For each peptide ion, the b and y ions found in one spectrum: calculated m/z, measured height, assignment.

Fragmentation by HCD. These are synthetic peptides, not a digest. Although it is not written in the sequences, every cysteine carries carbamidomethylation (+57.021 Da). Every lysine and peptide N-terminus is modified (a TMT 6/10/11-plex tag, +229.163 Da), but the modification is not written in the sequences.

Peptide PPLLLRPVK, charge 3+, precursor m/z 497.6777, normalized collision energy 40
286.702 9 y3++
327.223 10 b1
364.753 3 y4++
376.276 58 y1
421.295 7 y5++
424.276 2 b2
460.318 16 b6++
475.344 20 y2
477.837 3 y6++
508.845 2 b7++
534.379 5 y7++
537.360 60 b3
558.379 3 b8++
572.397 100 y3
582.905 29 y8++
650.444 53 b4
728.498 3 y4
763.528 14 b5
841.582 4 y5
954.666 3 y6
1067.750 3 y7
1164.803 24 y8

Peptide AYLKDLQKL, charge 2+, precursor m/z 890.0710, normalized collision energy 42
301.207 100 b1
464.271 98 b2
489.360 49 y2
525.323 33 b5++
577.355 50 b3
581.865 6 b6++
601.897 3 y6++
617.418 42 y3
645.895 7 b7++
658.439 4 y7++
730.502 58 y4
739.971 9 y8++
824.524 9 b8++
845.529 25 y5
934.613 29 b4
1049.640 95 b5
1162.724 19 b6
1202.787 11 y6
1290.782 19 b7
1315.871 5 y7
1478.935 7 y8

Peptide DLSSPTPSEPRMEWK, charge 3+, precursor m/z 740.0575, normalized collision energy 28
345.197 24 b1
346.202 2 y3++
376.276 22 y1
458.281 11 b2
538.300 100 y6++
545.313 14 b3
562.355 13 y2
632.345 23 b4
646.337 1 y8++
691.398 9 y3
694.863 8 y9++
698.867 4 b11++
745.387 3 y10++
764.387 2 b12++
793.914 16 y11++
822.438 12 y4
828.909 7 b13++
830.446 21 b6
837.430 7 y12++
880.946 12 y13++
921.948 2 b14++
937.488 21 y14++
1014.531 5 b8
1075.592 4 y6
1143.573 24 b9
1291.667 2 y8
1388.719 4 y9

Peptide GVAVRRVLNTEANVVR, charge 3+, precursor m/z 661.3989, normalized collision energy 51
175.119 100 y1
274.187 15 y2
287.192 23 b1
373.256 8 y3
386.260 32 b2
434.788 4 b6++
457.297 45 b3
540.864 3 b8++
556.366 20 b4
558.336 18 y5
635.865 3 y11++
648.409 4 b10++
687.378 5 y6
712.467 5 b5
712.930 5 b11++
713.916 2 y12++
788.426 4 y7
805.470 4 b13++
902.469 5 y8
1015.553 5 y9

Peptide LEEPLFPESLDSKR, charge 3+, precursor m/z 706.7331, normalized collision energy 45
175.119 28 y1
266.692 2 y2++
310.208 23 y3++
343.254 34 b1
367.722 2 y4++
467.780 7 y6++
472.297 59 b2
580.827 11 y8++
601.339 100 b3
619.409 29 y3
654.361 4 y9++
698.392 32 b4
734.436 4 y4
759.430 3 y11++
811.476 29 b5
888.472 1 y13++
934.552 9 y6
958.545 9 b6
1063.594 4 y7
1160.647 27 y8
1307.716 5 y9
1420.800 2 y10
1517.853 4 y11

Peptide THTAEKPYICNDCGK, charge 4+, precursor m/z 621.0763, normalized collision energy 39
234.642 8 b2++
285.166 15 b3++
297.168 3 y3++
320.684 13 b4++
331.218 9 b1
376.226 39 b6+++
376.276 49 y1
385.206 10 b5++
408.576 15 b7+++
433.297 84 y2
462.931 20 b8+++
468.277 19 b2
500.626 4 b9+++
563.835 100 b6++
593.328 42 y3
612.361 18 b7++
614.648 13 y11+++
640.362 6 b4
693.893 37 b8++
708.355 20 y4
750.435 20 b9++
769.404 10 b5
822.398 16 y5
830.450 4 b10++
944.985 5 b12++
982.428 8 y6

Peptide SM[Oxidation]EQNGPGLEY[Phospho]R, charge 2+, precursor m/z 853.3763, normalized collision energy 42
175.119 65 y1
317.202 60 b1
418.149 100 y2
464.238 5 b2
547.191 11 y3
593.280 6 b3
660.275 10 y4
721.339 6 b4
814.349 35 y6
835.382 5 b5
871.371 35 y7
892.403 7 b6
985.414 11 y8
1046.477 3 b8
1242.515 4 y10

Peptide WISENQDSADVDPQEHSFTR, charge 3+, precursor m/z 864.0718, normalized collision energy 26
175.119 7 y1
276.167 3 y2
324.167 4 y5++
388.688 2 y6++
416.250 7 b1
423.235 4 y3
501.244 100 y8++
510.267 13 y4
529.334 22 b2
558.757 14 y9++
608.291 13 y10++
616.366 9 b3
647.326 15 y5
665.805 8 y11++
701.323 4 y12++
744.839 13 y13++
745.408 21 b4
776.369 12 y6
802.353 4 y14++
859.451 17 b5
904.427 4 y7
923.404 2 y16++
987.510 12 b6
1001.480 64 y8
1040.974 4 b16++
1084.490 3 b17++
1102.537 18 b7
1116.507 29 y9
1189.569 6 b8
1208.548 3 b19++
1215.575 10 y10
1260.606 5 b9
1330.602 12 y11
1375.633 16 b10
1401.639 5 y12
1474.701 6 b11
1488.671 4 y13
1589.728 22 b12
1603.698 3 y14

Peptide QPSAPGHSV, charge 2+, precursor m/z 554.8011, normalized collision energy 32
205.118 8 y2
342.177 18 y3
358.229 35 b1
399.199 2 y4
452.746 75 b7++
496.251 100 y5
542.314 10 b3
567.289 3 y6
613.351 78 b4
710.403 2 b5
751.373 11 y8
767.425 73 b6
904.484 4 b7

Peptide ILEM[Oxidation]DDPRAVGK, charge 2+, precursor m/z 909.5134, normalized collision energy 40
343.254 20 b1
376.276 3 y1
428.782 62 y6++
433.297 9 y2
456.338 11 b2
532.366 5 y3
585.381 10 b3
603.403 10 y4
856.557 100 y6
962.470 3 b6
971.584 1 y7

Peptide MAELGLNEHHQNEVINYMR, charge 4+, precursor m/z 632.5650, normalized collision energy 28
175.119 4 y1
306.159 3 y2
348.679 5 y5++
361.211 2 b1
432.248 5 b2
469.223 10 y3
497.252 4 b11+++
535.266 18 b12+++
561.290 33 b3
561.927 3 y13+++
578.281 100 b13+++
583.266 44 y4
599.621 3 y14+++
611.303 38 b14+++
612.816 4 b9++
618.629 7 y15+++
648.998 4 b15+++
652.314 4 y10++
656.323 3 y16+++
674.374 7 b4
681.345 10 b10++
687.012 2 b16+++
696.350 57 y5
720.844 9 y11++
731.396 29 b5
745.375 6 b11++
785.365 3 y12++
795.418 15 y6
802.396 8 b12++
842.386 22 y13++
844.480 6 b6
866.917 26 b13++
898.928 4 y14++
916.452 20 b14++
924.461 2 y7
927.439 14 y15++
1038.504 3 y8
1166.562 2 y9

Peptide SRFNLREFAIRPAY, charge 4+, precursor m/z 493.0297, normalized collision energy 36
182.081 100 y1
237.155 33 b2++
335.205 50 b6+++
350.171 50 y3
367.711 33 b4++
378.219 50 b7+++
424.253 33 b5++
450.921 100 b9+++
488.616 50 b10+++
506.272 50 y4
540.649 17 b11+++
618.348 33 y10++
619.356 100 y5
620.372 33 b3
675.370 33 y11++
675.878 33 b9++
690.393 83 y6
732.420 17 b10++
748.904 33 y12++
837.462 33 y7
966.504 17 y8

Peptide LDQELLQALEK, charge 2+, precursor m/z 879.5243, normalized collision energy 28
343.254 29 b1
376.276 65 y1
458.281 100 b2
505.318 33 y2
586.340 13 b3
618.402 33 y3
689.440 40 y4
715.382 33 b4
817.498 41 y5
828.466 41 b5
930.582 32 y6
941.551 40 b6
1043.666 23 y7
1069.609 33 b7
1140.646 21 b8
1172.709 9 y8
1253.730 19 b9
1300.767 45 y9
1382.773 26 b10
1415.794 20 y10

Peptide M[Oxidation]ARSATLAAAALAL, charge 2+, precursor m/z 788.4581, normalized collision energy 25
203.139 4 y2
316.223 3 y3
387.260 1 y4
524.295 2 b8++
559.813 5 b9++
595.332 20 b10++
630.850 86 b11++
687.392 100 b12++
722.911 90 b13++
1047.582 2 b8
1118.619 2 b9
1189.656 2 b10
1260.693 4 b11